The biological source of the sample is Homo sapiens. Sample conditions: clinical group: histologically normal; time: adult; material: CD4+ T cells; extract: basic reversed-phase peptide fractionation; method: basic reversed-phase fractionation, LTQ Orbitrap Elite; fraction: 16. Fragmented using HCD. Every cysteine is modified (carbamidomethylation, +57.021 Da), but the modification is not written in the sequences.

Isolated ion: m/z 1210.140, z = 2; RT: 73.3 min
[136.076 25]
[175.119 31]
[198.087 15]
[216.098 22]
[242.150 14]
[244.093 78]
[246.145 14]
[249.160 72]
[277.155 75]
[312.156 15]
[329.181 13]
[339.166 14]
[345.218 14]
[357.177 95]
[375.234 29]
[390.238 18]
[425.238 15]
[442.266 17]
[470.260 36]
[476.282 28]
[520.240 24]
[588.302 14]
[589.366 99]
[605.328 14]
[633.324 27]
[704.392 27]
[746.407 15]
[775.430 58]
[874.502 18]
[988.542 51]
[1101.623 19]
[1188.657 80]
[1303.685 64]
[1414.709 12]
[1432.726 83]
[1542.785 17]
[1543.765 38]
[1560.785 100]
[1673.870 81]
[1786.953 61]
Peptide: IYLN(deam)QLLQEDSLNVADLTSLR, probability 60% or IYLNQ(deam)LLQEDSLNVADLTSLR, probability 40%
The peaks do not settle the modification site.
Matched peaks under the best match: Y immonium (136.076) | y1 (175.119) | internal N(deam)Q-CO (216.098) | internal QL (242.150) | internal N(deam)Q (244.093) | a2 (249.160) | b2 (277.155) | internal LN(deam)Q (357.177) | y3 (375.234) | b3 (390.238) | internal LN(deam)QL (470.260) | y4 (476.282) | internal YLN(deam)Q (520.240) | y5 (589.366) | a5 (605.328) | b5 (633.324) | y6 (704.392) | b6 (746.407) | y7 (775.430) | y8 (874.502) | y9 (988.542) | y10 (1101.623) | y11 (1188.657) | y12 (1303.685) | b12-NH3 (1414.709) | y13 (1432.726) | y14-H2O (1542.785) | y14-NH3 (1543.765) | y14 (1560.785) | y15 (1673.870) | y16 (1786.953)